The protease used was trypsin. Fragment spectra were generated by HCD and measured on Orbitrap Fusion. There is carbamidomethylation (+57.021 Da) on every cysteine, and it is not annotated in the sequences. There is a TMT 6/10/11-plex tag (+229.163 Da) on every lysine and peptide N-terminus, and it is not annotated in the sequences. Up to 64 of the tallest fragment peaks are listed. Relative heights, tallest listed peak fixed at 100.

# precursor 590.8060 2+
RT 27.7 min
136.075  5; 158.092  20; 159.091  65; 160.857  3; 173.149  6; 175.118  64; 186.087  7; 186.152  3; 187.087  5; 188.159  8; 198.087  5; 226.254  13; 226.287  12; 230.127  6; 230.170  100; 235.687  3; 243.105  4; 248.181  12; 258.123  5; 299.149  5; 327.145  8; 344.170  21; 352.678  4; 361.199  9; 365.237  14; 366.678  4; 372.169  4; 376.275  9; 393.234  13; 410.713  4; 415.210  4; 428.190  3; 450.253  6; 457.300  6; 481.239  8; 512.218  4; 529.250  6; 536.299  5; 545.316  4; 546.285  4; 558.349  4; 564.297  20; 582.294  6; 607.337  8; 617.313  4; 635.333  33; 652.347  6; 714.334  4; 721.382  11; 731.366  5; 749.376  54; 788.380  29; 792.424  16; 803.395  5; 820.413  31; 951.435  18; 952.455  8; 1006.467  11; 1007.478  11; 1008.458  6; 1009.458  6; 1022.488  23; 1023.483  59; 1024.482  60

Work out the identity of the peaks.
175.118: y1, 361.199: y2, 617.313: y5, 788.380: y7, 393.234: b1, 450.253: b2, 564.297: b3, 635.333: b4, 749.376: b5, 820.413: b6, 158.092: y1-NH3, 344.170: y2-NH3, 415.210: y3-NH3, 529.250: y4-NH3, 714.334: y6-NH3, 803.395: b6-NH3, 365.237: a1, 536.299: a3, 607.337: a4, 721.382: a5, 582.294: precursor-NH3^2, 186.087: int. NA, 230.127: int. AW-CO, 258.123: int. AW, 136.075: imm(Y), 159.091: imm(W), 230.170: whole tag

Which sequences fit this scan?
YGNANAWR
Certainty: very strong